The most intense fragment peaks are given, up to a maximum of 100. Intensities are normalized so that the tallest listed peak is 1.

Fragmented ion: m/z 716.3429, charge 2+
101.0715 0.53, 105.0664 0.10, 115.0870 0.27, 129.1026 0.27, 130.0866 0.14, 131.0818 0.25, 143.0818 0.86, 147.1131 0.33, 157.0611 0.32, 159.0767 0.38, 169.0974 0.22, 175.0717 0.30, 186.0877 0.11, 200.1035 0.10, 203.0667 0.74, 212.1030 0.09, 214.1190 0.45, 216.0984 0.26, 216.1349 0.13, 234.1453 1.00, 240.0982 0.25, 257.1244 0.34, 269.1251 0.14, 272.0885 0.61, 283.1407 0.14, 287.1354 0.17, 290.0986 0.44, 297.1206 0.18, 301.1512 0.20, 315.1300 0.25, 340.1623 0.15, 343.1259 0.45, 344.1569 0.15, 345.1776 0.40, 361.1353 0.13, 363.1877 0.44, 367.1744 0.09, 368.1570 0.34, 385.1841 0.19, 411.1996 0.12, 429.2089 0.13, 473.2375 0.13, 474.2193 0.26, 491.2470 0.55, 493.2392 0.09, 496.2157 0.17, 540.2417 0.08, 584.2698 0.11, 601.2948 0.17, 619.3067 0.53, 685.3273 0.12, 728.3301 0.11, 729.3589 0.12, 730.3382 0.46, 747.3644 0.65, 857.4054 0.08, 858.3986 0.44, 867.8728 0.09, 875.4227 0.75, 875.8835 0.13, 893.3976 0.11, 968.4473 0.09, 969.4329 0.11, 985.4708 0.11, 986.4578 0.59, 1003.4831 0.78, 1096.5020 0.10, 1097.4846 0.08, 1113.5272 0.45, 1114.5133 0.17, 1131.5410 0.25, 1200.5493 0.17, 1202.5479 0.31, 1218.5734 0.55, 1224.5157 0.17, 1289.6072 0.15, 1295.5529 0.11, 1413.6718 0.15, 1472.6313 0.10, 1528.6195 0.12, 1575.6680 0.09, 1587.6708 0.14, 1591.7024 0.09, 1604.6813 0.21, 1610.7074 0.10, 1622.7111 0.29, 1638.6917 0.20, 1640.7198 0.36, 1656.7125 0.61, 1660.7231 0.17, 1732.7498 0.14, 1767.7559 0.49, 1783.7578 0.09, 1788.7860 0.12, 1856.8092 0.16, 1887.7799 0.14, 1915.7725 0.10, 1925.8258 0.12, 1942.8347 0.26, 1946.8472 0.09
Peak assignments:
147.1131  y1 +K
234.1453  y2 +S
363.1877  y3 +E
491.2470  y4 +Q
619.3067  y5 +Q
747.3644  y6 +Q
875.4227  y7 +Q
1003.4831  y8 +Q
1131.5410  y9 +Q
1218.5734  y10 +S
1289.6072  y11 +A
143.0818  b2 +AA
214.1190  b3 +A
301.1512  b4 +S
429.2089  b5 +Q
685.3273  b7 +QQ
129.1026  y1-H2O
130.0866  y1-NH3
216.1349  y2-H2O
345.1776  y3-H2O
473.2375  y4-H2O
474.2193  y4-NH3
601.2948  y5-H2O
729.3589  y6-H2O
730.3382  y6-NH3
857.4054  y7-H2O
858.3986  y7-NH3
985.4708  y8-H2O
986.4578  y8-NH3
493.2392  y8-H2O^2+
1113.5272  y9-H2O
1114.5133  y9-NH3
283.1407  b4-H2O
411.1996  b5-H2O
540.2417  b6-NH3
115.0870  a2
131.0818  AS-CO internal
159.0767  AS internal
216.0984  SQ internal
257.1244  QQ internal
269.1251  ASQ-H2O internal
287.1354  ASQ internal
344.1569  SQQ internal
385.1841  QQQ internal
101.0715  imm(Q)
Sequence: AAASQQQQQQESK (almost certain, 99%)
Backbone bonds with an ion: 11 of 12; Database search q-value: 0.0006; Protein match: ABC uptake transporter, substrate-binding protein (NVIE_024150, A0A060HND3); Location: 40-52; Species: Nitrososphaera viennensis; Precursor neutral mass: 1430.671 Da; Stretches of unproven order: none

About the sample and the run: Sample: Nitrososphaera viennensis EN76. Sample details: strain: EN76; material: membrane fraction; medium: freshwater medium with ammonium chloride and pyruvate; setting: continuous bioreactor culture; extract: n-dodecyl-beta-D-maltoside solubilised membrane proteins, gel bands. Digestion of the proteins employed trypsin. Instrument = Q Exactive HF. Fragment peaks have been charge-reduced to 1+ wherever their charge could be determined.